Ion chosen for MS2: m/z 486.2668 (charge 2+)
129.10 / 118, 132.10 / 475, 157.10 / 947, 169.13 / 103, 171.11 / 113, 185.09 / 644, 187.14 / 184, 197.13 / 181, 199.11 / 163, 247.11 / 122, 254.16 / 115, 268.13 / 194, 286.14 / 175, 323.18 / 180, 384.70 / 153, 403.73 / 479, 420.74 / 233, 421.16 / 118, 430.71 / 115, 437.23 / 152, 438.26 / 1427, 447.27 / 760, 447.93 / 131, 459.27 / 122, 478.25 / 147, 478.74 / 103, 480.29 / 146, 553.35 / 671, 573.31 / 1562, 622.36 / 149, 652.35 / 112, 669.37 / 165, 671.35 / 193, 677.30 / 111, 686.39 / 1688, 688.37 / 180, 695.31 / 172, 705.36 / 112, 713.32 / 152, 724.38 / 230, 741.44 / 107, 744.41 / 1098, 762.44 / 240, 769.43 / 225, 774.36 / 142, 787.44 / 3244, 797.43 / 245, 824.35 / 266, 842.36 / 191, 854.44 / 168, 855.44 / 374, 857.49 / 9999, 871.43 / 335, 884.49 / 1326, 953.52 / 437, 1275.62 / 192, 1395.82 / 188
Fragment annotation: y4 (459.27), y5 (573.31), y6 (686.39), y7 (787.44), y8 (884.49), b2 (185.09), b3 (286.14), b6 (669.37), y7-H2O (769.43), b3-H2O (268.13), a2 (157.10)
Candidate sequences:
#1 SPTINRANV (high, 95%)
Theoretical neutral mass: 970.5196 Da; Error: -0.6 ppm; Bonds covered: 6 of 8; Organism: Homo sapiens; Neutral mass: 970.519 Da; Order taken from the database: A7-V9

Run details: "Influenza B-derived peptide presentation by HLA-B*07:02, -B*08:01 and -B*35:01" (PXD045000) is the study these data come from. Derived from Homo sapiens. No protease was used to prepare these peptides. Recorded on Q Exactive.